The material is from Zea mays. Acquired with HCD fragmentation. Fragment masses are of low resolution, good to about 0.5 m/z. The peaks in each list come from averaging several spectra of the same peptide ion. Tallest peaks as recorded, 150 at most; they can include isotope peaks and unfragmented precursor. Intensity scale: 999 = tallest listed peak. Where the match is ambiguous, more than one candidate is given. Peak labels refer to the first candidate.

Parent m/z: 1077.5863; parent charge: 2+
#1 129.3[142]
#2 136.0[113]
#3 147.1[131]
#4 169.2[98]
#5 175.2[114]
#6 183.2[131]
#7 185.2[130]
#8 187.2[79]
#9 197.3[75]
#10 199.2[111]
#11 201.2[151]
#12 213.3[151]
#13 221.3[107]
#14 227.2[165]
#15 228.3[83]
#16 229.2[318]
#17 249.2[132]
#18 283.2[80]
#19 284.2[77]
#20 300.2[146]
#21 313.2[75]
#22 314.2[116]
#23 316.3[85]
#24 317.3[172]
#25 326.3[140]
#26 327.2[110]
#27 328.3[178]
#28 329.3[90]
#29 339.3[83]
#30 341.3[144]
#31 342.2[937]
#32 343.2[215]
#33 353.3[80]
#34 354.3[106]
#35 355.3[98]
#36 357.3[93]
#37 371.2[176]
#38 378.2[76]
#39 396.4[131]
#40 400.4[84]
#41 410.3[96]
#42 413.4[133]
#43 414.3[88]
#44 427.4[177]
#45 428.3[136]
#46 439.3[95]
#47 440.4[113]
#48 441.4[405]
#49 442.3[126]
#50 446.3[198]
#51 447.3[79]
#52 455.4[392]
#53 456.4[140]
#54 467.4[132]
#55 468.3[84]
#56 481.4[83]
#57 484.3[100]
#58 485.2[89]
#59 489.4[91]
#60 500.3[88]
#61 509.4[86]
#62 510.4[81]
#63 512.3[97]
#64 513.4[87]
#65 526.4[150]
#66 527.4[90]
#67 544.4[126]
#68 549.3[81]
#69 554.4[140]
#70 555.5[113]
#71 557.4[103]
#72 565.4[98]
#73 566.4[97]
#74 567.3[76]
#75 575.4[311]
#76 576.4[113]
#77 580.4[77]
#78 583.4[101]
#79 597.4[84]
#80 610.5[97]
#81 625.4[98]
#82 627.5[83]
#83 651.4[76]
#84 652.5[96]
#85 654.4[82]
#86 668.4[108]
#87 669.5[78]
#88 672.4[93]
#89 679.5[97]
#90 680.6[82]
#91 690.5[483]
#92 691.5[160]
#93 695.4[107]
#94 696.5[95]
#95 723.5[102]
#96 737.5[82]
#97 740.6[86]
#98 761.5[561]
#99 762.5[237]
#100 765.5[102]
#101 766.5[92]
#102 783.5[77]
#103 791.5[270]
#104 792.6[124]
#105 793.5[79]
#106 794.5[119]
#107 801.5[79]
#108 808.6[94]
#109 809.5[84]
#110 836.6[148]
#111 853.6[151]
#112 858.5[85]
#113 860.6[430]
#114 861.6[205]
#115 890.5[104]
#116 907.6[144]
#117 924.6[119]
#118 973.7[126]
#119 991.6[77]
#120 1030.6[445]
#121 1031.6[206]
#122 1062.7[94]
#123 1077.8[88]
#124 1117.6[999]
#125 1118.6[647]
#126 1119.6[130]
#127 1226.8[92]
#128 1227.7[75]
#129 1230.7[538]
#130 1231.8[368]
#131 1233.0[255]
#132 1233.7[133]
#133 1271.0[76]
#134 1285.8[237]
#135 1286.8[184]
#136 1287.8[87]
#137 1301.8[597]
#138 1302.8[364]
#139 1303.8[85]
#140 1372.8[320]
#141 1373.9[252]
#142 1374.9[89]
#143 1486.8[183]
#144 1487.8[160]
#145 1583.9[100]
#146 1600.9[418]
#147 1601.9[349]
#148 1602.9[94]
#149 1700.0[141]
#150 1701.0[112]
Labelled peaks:
* 147.1 = y1
* 317.3 = y3
* 446.3 = y4
* 575.4 = y5
* 690.5 = y6
* 761.5 = y7
* 860.6 = y8
* 973.7 = y9
* 1030.6 = y10
* 1117.6 = y11
* 1230.7 = y12
* 1301.8 = y13
* 1372.8 = y14
* 1486.8 = y15
* 1600.9 = y16
* 1700.0 = y17
* 229.2 = b2
* 342.2 = b3
* 455.4 = b4
* 554.4 = b5
* 668.4 = b6
* 853.6 = b8
* 924.6 = b9
* 557.4 = y5-H2O
* 672.4 = y6-H2O
* 651.4 = b6-NH3
* 765.5 = b7-NH3
* 836.6 = b8-NH3
* 907.6 = b9-NH3
* 201.2 = a2
* 314.2 = a3
* 427.4 = a4
* 526.4 = a5
* 447.3 = y4 13C
* 456.4 = b4 13C
* 576.4 = y5 13C
* 691.5 = y6 13C
* 762.5 = y7 13C
* 861.6 = y8 13C
* 1031.6 = y10 13C
* 1118.6 = y11 13C
* 1231.8 = y12 13C
* 1302.8 = y13 13C
* 1373.9 = y14 13C
* 1487.8 = y15 13C
* 1601.9 = y16 13C
* 1701.0 = y17 13C
Call: LDILVNNAAISGIVADEEGLK
Match probability: 99%
Other contenders: -
Molecular formula: C94H160N24O33; Calculated monoisotopic mass: 2153.1580 Da